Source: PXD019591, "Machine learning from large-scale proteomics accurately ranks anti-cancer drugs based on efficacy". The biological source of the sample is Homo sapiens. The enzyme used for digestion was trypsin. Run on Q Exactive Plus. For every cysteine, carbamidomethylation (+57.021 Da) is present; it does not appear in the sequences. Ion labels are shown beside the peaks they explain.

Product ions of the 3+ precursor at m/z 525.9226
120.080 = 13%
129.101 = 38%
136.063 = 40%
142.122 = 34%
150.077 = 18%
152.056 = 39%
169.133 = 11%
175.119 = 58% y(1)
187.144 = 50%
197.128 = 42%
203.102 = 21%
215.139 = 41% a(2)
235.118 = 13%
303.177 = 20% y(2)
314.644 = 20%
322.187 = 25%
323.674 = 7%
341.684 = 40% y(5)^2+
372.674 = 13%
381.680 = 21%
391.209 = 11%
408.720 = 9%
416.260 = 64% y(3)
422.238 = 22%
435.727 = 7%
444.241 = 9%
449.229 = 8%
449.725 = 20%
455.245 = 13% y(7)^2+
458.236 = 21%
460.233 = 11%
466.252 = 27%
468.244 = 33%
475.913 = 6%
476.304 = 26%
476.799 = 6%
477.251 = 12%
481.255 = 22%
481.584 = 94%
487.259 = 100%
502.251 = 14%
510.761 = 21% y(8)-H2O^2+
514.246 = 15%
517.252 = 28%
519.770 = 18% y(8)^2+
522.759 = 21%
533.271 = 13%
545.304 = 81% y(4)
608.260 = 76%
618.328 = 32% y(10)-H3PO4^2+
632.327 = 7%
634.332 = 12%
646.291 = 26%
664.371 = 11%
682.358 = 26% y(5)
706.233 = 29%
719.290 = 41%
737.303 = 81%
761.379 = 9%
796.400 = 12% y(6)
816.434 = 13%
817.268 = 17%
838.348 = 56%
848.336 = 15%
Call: ELS(+79.97)KELNHEIQR
Confidence in the match: confident, 99%
Modifications: phosphorylation on S3
Formula: C63H107N20O25P
Calculated mass: 1574.7454 Da
Precursor mass error: +0.4 ppm
Explained intensity: 24%
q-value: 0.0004
Protein: Lysine-specific demethylase 2B (KDM2B, Q8NHM5)
Precursor neutral mass: 1574.746 Da
Order not fixed by the main ion series: E1-K4